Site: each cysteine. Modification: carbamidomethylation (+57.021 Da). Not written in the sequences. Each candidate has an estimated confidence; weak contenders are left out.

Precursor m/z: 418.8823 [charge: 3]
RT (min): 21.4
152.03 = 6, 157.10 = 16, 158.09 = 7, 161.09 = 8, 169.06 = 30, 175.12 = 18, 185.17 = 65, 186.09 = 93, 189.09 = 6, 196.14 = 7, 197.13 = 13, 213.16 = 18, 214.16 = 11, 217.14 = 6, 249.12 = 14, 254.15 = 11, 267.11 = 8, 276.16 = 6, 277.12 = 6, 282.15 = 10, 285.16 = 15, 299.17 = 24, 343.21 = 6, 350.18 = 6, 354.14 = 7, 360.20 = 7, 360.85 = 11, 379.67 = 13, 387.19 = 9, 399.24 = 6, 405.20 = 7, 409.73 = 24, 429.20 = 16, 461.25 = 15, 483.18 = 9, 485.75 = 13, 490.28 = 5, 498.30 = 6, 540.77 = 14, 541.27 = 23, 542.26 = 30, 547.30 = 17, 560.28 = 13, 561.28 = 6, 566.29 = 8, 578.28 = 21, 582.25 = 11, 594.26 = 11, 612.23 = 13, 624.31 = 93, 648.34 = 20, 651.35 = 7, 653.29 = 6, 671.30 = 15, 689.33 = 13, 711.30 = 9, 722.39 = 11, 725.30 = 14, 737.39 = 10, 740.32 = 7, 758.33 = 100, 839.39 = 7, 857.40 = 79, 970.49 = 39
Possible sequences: {"VGQIVSEHEEK": "99%"}
Molecular formula: C53H87N15O20
Mass error: -0.1 ppm
Explained intensity: 41%
Cleavages seen: 9 of 10
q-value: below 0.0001
Precursor neutral mass: 1253.625 Da
Identified fragments: {"157.10": "b2", "276.16": "y2", "285.16": "b3", "299.17": "internal-GQI", "354.14": "internal-SEH", "379.67": "y6++", "387.19": "y3-H2O", "405.20": "y3", "429.20": "y7++", "483.18": "internal-SEHE", "485.75": "y8++", "540.77": "y9-H2O++", "541.27": "y9-NH3++", "542.26": "y4", "578.28": "y10++", "653.29": "y5-H2O", "671.30": "y5", "740.32": "y6-H2O", "758.33": "y6", "839.39": "y7-H2O", "857.40": "y7", "970.49": "y8"}

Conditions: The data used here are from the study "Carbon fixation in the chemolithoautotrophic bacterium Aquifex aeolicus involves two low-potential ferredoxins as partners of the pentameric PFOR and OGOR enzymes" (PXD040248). The sample analysed here came from Aquifex aeolicus. Recorded for this sample: strain: VF5; material: cells; medium: SME mineral medium with thiosulfate under H2/CO2; time: late exponential phase; extract: total protein extract (5% SDS), S-Trap digestion. The proteins had been digested by trypsin. The fragmentation method was HCD, and the measurements were made on Q Exactive.